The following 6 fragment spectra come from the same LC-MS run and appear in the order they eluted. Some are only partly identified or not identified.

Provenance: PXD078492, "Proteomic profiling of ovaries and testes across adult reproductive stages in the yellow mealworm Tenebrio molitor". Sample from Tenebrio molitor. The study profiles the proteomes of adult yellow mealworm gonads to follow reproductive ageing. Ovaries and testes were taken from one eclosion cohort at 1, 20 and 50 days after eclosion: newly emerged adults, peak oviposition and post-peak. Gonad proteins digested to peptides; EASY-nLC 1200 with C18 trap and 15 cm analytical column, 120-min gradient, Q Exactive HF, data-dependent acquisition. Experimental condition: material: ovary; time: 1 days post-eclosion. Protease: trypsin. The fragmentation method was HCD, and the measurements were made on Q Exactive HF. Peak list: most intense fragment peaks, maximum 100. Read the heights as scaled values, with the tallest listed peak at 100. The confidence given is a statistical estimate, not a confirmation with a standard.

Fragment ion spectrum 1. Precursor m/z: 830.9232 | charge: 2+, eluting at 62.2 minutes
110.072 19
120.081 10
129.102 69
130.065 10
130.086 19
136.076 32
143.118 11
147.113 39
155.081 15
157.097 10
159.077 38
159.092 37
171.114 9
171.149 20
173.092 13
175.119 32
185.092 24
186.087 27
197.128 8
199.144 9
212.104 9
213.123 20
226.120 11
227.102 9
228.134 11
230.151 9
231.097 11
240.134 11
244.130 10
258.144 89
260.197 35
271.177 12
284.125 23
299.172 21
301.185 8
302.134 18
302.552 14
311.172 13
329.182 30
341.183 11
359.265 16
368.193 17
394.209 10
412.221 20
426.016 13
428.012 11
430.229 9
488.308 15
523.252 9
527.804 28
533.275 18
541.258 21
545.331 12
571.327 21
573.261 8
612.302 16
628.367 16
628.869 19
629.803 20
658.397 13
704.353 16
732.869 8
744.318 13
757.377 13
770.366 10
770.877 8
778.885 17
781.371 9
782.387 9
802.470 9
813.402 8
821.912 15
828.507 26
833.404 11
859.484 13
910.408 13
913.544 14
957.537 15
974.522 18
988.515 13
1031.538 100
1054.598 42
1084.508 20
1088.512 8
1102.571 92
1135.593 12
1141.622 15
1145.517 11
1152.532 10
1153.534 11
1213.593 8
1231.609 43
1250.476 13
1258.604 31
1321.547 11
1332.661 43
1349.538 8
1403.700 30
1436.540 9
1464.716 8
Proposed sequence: TGVATEAGDTNVE[Carbamidomethyl]VLK
Estimated probability: 45%
Also possible: TGVATEAGD[Carbamidomethyl]TNVEVLK (prob. 25%)
Measured neutral mass: 1659.832 Da
Explained peaks (best match): [(147.11, "y1 +K"), (260.20, "y2 +L"), (359.27, "y3 +V"), (545.33, "y4 +E[Carbamidomethyl]"), (859.48, "y7 +TNV"), (974.52, "y8 +D"), (1031.54, "y9 +G"), (1102.57, "y10 +A"), (1231.61, "y11 +E"), (1332.66, "y12 +T"), (1403.70, "y13 +A"), (159.08, "b2 +TG"), (258.14, "b3 +V"), (329.18, "b4 +A"), (430.23, "b5 +T"), (129.10, "y1-18"), (130.09, "y1-17"), (240.13, "b3-18"), (311.17, "b4-18"), (412.22, "b5-18"), (541.26, "b6-18"), (612.30, "b7-18"), (230.15, "a3"), (301.19, "a4"), (821.91, "prec-18(2+)"), (228.13, "internal GVA"), (284.13, "internal ATE-18"), (302.13, "internal ATE")]

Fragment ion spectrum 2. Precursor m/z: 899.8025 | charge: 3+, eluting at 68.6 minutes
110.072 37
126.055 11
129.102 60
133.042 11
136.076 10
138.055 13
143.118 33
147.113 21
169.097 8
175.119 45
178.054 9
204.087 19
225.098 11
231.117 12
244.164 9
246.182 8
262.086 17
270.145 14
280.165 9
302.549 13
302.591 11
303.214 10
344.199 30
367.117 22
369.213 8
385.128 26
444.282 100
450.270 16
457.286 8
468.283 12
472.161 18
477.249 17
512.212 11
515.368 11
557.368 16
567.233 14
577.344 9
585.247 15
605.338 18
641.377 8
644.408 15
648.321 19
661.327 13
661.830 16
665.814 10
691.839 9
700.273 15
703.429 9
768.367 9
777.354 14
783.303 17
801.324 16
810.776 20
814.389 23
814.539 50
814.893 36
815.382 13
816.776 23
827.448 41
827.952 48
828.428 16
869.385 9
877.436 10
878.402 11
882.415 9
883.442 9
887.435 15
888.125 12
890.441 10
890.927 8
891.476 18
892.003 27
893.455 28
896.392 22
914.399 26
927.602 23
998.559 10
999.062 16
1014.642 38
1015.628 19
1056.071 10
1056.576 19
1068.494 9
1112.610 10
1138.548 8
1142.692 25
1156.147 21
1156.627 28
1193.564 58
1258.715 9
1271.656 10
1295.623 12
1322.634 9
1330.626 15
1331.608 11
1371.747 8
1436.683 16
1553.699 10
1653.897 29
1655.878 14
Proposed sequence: C[Carbamidomethyl]SHSLDTIKPANNDQSIGIEIVKR at M+2
Estimated probability: 99%
Mods: carbamidomethylation on C1
Taxon: Tenebrio molitor
Measured neutral mass: 2696.386 Da (M+2 peak)
Explained peaks: [(175.12, "y1 +R"), (303.21, "y2 +K"), (515.37, "y4 +IV"), (644.41, "y5 +E"), (927.60, "y8 +IGI"), (1014.64, "y9 +S"), (1142.69, "y10 +Q"), (1371.75, "y12 +ND"), (1653.90, "y15 +PAN"), (827.45, "y15(2+)"), (998.56, "y18(2+) +TIK"), (1056.07, "y19(2+) +D"), (1112.61, "y20(2+) +L"), (1156.15, "y21(2+) +S"), (816.78, "y22(3+) +H"), (385.13, "b3 +C[Carbamidomethyl]SH"), (472.16, "b4 +S"), (585.25, "b5 +L"), (700.27, "b6 +D"), (801.32, "b7 +T"), (914.40, "b8 +I"), (1553.70, "b14"), (777.35, "b14(2+)"), (367.12, "b3-18"), (567.23, "b5-18"), (783.30, "b7-18"), (896.39, "b8-18"), (1193.56, "b11-17"), (1138.55, "b21-18(2+)"), (133.04, "a1"), (893.46, "prec-17(3+)"), (512.21, "internal PANND"), (110.07, "imm. H"), (827.95, "y15(2+)+i"), (999.06, "y18(2+)+i"), (1056.58, "y19(2+)+i")]

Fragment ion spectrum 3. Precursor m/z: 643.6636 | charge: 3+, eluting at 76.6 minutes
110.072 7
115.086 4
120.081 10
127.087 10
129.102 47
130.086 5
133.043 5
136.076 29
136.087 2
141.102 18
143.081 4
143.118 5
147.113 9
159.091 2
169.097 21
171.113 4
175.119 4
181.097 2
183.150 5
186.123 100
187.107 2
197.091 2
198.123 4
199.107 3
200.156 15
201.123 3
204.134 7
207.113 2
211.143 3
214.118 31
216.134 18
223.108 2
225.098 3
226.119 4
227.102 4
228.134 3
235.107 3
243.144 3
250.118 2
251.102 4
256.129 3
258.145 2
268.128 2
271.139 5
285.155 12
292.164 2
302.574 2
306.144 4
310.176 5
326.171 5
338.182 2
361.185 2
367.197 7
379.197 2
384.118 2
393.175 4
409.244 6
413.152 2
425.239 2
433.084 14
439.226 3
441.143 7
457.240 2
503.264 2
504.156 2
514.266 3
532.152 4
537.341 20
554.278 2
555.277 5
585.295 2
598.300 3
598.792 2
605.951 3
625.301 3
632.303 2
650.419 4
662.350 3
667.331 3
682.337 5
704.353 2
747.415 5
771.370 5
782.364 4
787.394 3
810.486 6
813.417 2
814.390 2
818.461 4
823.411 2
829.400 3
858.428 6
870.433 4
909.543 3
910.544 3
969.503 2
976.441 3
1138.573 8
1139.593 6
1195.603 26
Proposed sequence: NVAAYSKPEVVE[Carbamidomethyl]QFYK
Estimated probability: 80%
Measured neutral mass: 1927.969 Da
Explained peaks: [(147.11, "y1 +K"), (310.18, "y2 +Y"), (457.24, "y3 +F"), (585.30, "y4 +Q"), (771.37, "y5 +E[Carbamidomethyl]"), (870.43, "y6 +V"), (969.50, "y7 +V"), (1195.60, "y9 +PE"), (598.30, "y9(2+)"), (662.35, "y10(2+) +K"), (787.39, "y12(2+) +YS"), (858.43, "y14(2+) +AA"), (214.12, "b2 +NV"), (285.16, "b3 +A"), (129.10, "y1-18"), (130.09, "y1-17"), (292.16, "y2-18"), (814.39, "y13-17(2+)"), (197.09, "b2-17"), (268.13, "b3-17"), (338.18, "b4-18"), (813.42, "b8-18"), (186.12, "a2"), (306.14, "internal AAY"), (326.17, "internal PEV"), (361.19, "internal YSK-18"), (379.20, "internal YSK"), (393.18, "internal AAYS"), (425.24, "internal PEVV"), (120.08, "imm. F"), (136.08, "imm. Y")]

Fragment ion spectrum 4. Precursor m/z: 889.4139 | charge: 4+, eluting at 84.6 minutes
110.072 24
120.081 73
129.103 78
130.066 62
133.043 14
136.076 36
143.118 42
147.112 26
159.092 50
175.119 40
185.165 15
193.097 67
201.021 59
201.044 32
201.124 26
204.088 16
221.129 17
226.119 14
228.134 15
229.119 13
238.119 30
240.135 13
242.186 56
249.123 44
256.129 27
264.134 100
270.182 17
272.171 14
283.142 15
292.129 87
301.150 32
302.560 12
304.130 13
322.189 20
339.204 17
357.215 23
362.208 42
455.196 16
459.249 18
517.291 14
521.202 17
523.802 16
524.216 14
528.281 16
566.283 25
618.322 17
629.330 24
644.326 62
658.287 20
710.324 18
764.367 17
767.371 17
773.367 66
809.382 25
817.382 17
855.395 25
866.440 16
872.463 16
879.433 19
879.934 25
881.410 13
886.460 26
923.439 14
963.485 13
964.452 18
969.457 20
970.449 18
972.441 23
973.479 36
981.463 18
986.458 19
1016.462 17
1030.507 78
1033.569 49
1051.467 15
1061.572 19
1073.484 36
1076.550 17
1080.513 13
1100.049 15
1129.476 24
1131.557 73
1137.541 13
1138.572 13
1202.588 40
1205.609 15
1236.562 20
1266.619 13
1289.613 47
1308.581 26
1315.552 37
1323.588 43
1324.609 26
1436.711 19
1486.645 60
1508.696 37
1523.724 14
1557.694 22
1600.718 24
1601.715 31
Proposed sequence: [Carbamidomethyl]-DKGAVTPVKDQGQC[Carbamidomethyl]GSC[Carbamidomethyl]WSFSATGSLEGQHFR
Estimated probability: 35%
Also possible: D[Carbamidomethyl]KGAVTPVKDQGQC[Carbamidomethyl]GSC[Carbamidomethyl]WSFSATGSLEGQHFR (prob. 15%); DK[Carbamidomethyl]GAVTPVKDQGQC[Carbamidomethyl]GSC[Carbamidomethyl]WSFSATGSLEGQHFR (prob. 5%)
Measured neutral mass: 3553.626 Da
Explained peaks (best match): [(175.12, "y1 +R"), (322.19, "y2 +F"), (459.25, "y3 +H"), (644.33, "y5 +GQ"), (773.37, "y6 +E"), (886.46, "y7 +L"), (973.48, "y8 +S"), (1030.51, "y9 +G"), (1131.56, "y10 +T"), (566.28, "y10(2+)"), (1202.59, "y11 +A"), (1289.61, "y12 +S"), (1436.71, "y13 +F"), (1523.72, "y14 +S"), (855.40, "y15(2+) +W"), (301.15, "b2 +[Carbamidomethyl]-DK"), (528.28, "b5 +GAV"), (629.33, "b6 +T"), (1016.46, "b18(2+)"), (710.32, "y13-17(2+)"), (283.14, "b2-18"), (256.13, "b5-17(2+)"), (618.32, "b12-18(2+)"), (1051.47, "b19-17(2+)"), (228.13, "internal GAV"), (110.07, "imm. H"), (120.08, "imm. F"), (133.04, "imm. C(cam)"), (159.09, "imm. W")]

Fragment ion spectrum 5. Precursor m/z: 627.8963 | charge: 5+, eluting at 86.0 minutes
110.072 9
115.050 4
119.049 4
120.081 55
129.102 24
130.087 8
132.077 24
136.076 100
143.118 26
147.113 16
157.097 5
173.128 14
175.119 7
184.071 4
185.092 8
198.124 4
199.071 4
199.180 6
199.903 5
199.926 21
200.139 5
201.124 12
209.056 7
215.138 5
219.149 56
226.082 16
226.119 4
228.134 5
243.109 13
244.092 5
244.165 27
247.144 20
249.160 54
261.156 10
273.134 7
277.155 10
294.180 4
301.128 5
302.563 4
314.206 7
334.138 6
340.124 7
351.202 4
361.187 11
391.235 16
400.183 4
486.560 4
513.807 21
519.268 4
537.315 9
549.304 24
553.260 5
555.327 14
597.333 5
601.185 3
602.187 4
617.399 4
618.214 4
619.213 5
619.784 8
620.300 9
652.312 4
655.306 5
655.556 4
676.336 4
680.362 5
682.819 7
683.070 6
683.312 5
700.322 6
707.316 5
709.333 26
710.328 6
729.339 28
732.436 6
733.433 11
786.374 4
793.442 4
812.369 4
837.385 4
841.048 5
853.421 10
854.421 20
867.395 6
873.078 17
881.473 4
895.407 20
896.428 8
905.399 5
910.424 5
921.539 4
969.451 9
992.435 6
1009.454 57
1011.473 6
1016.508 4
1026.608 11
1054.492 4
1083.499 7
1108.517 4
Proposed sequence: YINQPSYYKDH[Carbamidomethyl]IEIAENYHFYENK
Estimated probability: 15%
Also possible: YINQPSYYKDHIEIAE[Carbamidomethyl]NYHFYENK (prob. 10%); YINQPSYYKDHIE[Carbamidomethyl]IAENYHFYENK (prob. 5%); YINQPSYYKD[Carbamidomethyl]HIEIAENYHFYENK (prob. 5%)
Measured neutral mass: 3134.445 Da
Explained peaks (best match): [(147.11, "y1 +K"), (261.16, "y2 +N"), (553.26, "y4 +YE"), (700.32, "y5 +F"), (837.39, "y6 +H"), (873.08, "y20(3+)"), (277.16, "b2 +YI"), (1011.47, "b16(2+)"), (129.10, "y1-18"), (130.09, "y1-17"), (683.31, "y5-17"), (249.16, "a2"), (110.07, "imm. H"), (120.08, "imm. F"), (136.08, "imm. Y")]

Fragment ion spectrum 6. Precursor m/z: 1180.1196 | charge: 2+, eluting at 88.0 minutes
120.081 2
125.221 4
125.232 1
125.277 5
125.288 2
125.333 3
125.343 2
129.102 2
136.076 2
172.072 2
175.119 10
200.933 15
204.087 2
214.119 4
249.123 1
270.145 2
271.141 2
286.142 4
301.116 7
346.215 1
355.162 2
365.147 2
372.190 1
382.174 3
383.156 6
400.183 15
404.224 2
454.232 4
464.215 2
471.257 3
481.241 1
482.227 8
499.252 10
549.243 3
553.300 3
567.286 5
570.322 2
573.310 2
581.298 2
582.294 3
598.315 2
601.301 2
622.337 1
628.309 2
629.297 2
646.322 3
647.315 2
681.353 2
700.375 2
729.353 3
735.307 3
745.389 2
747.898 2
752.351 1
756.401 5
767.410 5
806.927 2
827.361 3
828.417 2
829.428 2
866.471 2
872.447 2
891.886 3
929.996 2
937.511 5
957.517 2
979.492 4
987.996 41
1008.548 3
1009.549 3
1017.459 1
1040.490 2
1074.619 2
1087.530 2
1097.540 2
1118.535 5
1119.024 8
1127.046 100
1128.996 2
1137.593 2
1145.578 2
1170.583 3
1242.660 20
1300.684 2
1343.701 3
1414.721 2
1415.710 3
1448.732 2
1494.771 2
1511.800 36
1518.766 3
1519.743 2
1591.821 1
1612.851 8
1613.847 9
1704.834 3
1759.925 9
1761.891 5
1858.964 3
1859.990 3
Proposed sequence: VNGEVVFTPATPHAAVTVYTQR at M+2
Estimated probability: 99%
Mods: none
Taxon: Tenebrio molitor
Measured neutral mass: 2358.225 Da (M+2 peak)
Explained peaks: [(175.12, "y1 +R"), (404.22, "y3 +TQ"), (567.29, "y4 +Y"), (767.41, "y6 +TV"), (866.47, "y7 +V"), (937.51, "y8 +A"), (1008.55, "y9 +A"), (1242.66, "y11 +PH"), (1343.70, "y12 +T"), (1511.80, "y14 +PA"), (756.40, "y14(2+)"), (1612.85, "y15 +T"), (806.93, "y15(2+)"), (1759.93, "y16 +F"), (1858.96, "y17 +V"), (930.00, "y17(2+)"), (214.12, "b2 +VN"), (271.14, "b3 +G"), (400.18, "b4 +E"), (499.25, "b5 +V"), (598.32, "b6 +V"), (745.39, "b7 +F"), (1494.77, "y14-17"), (382.17, "b4-18"), (383.16, "b4-17"), (481.24, "b5-18"), (482.23, "b5-17"), (581.30, "b6-17"), (828.42, "b8-18"), (372.19, "a4"), (471.26, "a5"), (570.32, "a6"), (270.15, "internal TPA"), (286.14, "internal GEV"), (301.12, "internal NGE"), (346.22, "internal VVF"), (120.08, "imm. F"), (136.08, "imm. Y"), (1009.55, "y9+i"), (1613.85, "y15+i")]